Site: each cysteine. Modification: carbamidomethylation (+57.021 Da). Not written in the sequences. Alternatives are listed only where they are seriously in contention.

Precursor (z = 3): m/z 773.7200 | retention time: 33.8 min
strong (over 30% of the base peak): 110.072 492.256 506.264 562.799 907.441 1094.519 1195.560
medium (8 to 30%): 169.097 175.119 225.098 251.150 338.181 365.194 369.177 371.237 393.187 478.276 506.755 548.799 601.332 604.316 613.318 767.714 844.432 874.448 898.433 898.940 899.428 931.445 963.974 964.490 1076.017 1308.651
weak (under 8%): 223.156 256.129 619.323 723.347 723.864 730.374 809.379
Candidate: PASHLPVGDHLTYSNETEPVR [near certain, 99%]
Formula: C101H155N29O34
Monoisotopic mass: 2318.1291 Da
Precursor error: +3.9 ppm
Intensity explained: 86%
Backbone bonds with an ion: 15 of 20
Source protein: Protein FAM13C (FAM13C, Q8NE31)
Location: 466-486
Organism: Homo sapiens
Stretches of unproven order: P1-A2, P6-V7, G8-D9, T17-E18, P19-V20
Fragment ions: 175.119: y1, 371.237: y3, 601.332: y5, 730.374: y6, 844.432: y7, 931.445: y8, 1094.519: y9, 1195.560: y10, 1308.651: y11, 723.347: y12(2+), 809.379: y14(2+), 907.441: y16(2+), 963.974: y17(2+), 1076.017: y19(2+), 169.097: b2, 256.129: b3, 393.187: b4, 506.264: b5, 874.448: b9, 562.799: b11(2+), 613.318: b12(2+), 898.433: y16-H2O(2+), 898.940: y16-NH3(2+), 604.316: b12-H2O(2+), 365.194: a4, 478.276: a5, 767.714: parent-H2O(3+), 223.156: int(HL-CO), 225.098: int(SH), 251.150: int(HL), 338.181: int(SHL), 369.177: int(PVGD), 619.323: int(PVGDHL), 110.072: H immonium

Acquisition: The material is from Homo sapiens. The technique used to fragment the peptides was HCD.